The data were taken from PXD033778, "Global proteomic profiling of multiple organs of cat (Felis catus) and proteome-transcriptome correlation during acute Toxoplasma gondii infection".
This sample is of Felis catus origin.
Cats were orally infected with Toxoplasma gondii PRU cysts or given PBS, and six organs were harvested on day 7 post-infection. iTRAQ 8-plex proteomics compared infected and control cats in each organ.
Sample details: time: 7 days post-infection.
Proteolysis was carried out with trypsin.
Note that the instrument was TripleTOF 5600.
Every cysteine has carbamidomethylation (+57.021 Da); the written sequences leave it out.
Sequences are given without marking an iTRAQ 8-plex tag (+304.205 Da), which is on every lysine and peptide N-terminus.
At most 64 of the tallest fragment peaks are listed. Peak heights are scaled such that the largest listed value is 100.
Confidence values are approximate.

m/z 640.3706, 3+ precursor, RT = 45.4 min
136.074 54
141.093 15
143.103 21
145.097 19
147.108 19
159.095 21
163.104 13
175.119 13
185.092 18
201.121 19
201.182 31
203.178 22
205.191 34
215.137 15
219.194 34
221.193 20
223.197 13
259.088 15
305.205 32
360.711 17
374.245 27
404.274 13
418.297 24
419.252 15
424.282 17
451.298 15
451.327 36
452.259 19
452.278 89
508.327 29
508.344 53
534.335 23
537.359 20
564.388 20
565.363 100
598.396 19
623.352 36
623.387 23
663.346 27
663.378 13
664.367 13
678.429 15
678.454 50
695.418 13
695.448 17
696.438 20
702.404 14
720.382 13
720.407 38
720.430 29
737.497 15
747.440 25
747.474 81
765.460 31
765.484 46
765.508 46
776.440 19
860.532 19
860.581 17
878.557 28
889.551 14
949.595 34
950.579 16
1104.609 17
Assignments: 565.363 (b2) | 452.278 (b1) | 747.474 (b4-H2O) | 136.074 (immonium Y) | 508.344 (y2) | 678.454 (b3) | 765.484 (b4) | 451.327 (y1) | 949.595 (b6) | 720.430 (y4) | 878.557 (b5) | 360.711 (y4^2) | 424.282 (a1) | 702.404 (y4-H2O)
What it could be:
1. FILSIAYSPDGK (prob. 99%)
PTMs: only the fixed ones | Chemical formula: C76[13C]14H143N19[15N]2O24 | Precursor mass error: -6.5 ppm | Matched intensity: 38% | Cleavages seen: 9 of 11 | Protein: Superkiller complex protein 8 (WDR61, A0ABI7Z344) | Residues: 234-245 | Order taken from the database: Y7-S8, P9-D10